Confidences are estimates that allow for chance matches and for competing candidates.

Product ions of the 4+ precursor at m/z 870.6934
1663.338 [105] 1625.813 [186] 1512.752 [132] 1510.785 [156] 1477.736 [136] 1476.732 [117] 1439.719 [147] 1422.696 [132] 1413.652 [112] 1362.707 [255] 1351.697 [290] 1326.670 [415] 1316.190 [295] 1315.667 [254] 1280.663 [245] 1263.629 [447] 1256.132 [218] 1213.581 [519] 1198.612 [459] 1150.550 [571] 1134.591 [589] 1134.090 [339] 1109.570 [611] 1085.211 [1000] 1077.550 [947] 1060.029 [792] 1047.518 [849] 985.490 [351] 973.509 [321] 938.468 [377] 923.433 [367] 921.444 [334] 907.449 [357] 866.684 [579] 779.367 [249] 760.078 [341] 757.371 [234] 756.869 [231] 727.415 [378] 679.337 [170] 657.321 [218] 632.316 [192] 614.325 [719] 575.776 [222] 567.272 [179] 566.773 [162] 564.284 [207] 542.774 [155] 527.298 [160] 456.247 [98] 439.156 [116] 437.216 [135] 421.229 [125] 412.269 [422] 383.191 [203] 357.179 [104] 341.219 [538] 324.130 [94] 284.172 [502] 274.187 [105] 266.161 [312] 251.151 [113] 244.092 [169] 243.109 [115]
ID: NLIDEGHAATQLVNQLHDAIIENENLSDKHK
Certainty: 0.99
PTMs: none
Formula: C148H239N45O52
Explained intensity: 62%
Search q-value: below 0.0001
From protein: Replication factor C subunit 4 (Rfc4, Q99J62)
Protein's organism: Mus musculus
Measured neutral mass: 3478.744 Da
Fragment ions: 243.11 [int NQ] | 244.09 [int EN] | 251.15 [int LH] | 266.16 [y(2)-H2O] | 284.17 [y(2)] | 324.13 [int EGH] | 341.22 [b(3)] | 357.18 [int IEN] | 412.27 [y(3)] | 421.23 [y(7) 2+] | 437.22 [int LHDA] | 439.16 [int DEGH] | 456.25 [b(4)] | 527.30 [y(4)] | 542.77 [y(9) 2+] | 566.77 [b(11)-H2O 2+] | 567.27 [b(5)-H2O] | 575.78 [b(11) 2+] | 614.33 [y(5)] | 632.32 [b(12) 2+] | 657.32 [b(18) 3+] | 727.42 [y(6)] | 779.37 [b(7)] | 921.44 [b(9)] | 938.47 [y(16) 2+] | 985.49 [b(18) 2+] | 1077.55 [b(20) 2+] | 1134.09 [b(21) 2+] | 1134.59 [b(21) 2+ iso1] | 1150.55 [b(11)] | 1198.61 [b(22) 2+] | 1213.58 [y(10)] | 1263.63 [b(12)] | 1315.67 [y(23) 2+] | 1326.67 [y(11)] | 1362.71 [b(13)] | 1422.70 [y(12)-NH3] | 1439.72 [y(26)-NH3 2+] | 1476.73 [b(14)] | 1477.74 [b(14) iso1] | 1510.79 [y(13)] | 1512.75 [y(27) 2+] | 1625.81 [y(14)]

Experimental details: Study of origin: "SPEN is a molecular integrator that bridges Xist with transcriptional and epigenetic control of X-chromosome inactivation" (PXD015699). The origin of the sample is Mus musculus. Sample conditions: material: nuclear extract; extract: GFP-trap immunoprecipitate. Digestion of the proteins employed trypsin. MS instrument: Q Exactive HF-X | fragmentation: HCD.